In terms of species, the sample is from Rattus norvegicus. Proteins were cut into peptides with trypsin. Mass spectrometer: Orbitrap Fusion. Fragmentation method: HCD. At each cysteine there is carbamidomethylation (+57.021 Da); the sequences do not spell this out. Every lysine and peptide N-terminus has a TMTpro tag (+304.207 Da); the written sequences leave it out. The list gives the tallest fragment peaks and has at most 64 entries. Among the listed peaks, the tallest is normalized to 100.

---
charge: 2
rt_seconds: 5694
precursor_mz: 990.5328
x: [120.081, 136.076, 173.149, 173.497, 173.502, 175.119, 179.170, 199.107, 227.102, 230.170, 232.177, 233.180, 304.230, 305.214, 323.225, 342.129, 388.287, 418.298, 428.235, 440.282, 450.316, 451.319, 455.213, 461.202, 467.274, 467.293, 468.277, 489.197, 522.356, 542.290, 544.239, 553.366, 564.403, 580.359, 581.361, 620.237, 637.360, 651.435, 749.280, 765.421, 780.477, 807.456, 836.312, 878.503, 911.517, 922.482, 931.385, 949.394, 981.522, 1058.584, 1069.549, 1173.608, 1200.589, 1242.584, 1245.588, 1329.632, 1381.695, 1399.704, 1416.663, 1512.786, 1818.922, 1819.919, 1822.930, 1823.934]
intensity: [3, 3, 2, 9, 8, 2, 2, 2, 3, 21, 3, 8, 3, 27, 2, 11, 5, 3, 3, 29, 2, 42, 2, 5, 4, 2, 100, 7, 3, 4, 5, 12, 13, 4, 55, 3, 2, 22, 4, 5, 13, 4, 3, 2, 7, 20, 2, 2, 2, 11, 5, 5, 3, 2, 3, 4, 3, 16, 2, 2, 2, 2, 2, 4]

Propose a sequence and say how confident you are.
  YLPEDFMESLK (confidence 99%)

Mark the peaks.
y1 451.319; y2 564.403; y3 651.435; y4 780.477; y5 911.517; y6 1058.584; y7 1173.608; y9 1399.704; y10 1512.786; b1 468.277; b2 581.361; b4 807.456; b5 922.482; b6 1069.549; b7 1200.589; b8 1329.632; b9 1416.663; y9-H2O 1381.695; a1 440.282; a2 553.366; parent-H2O++ 981.522; int. PE-CO 199.107; int. PE 227.102; int. PED 342.129; int. LPED 455.213; int. MESL 461.202; int. PEDF 489.197; int. PEDFM 620.237; int. PEDFME 749.280; imm F 120.081; imm Y 136.076; tag ion 305.214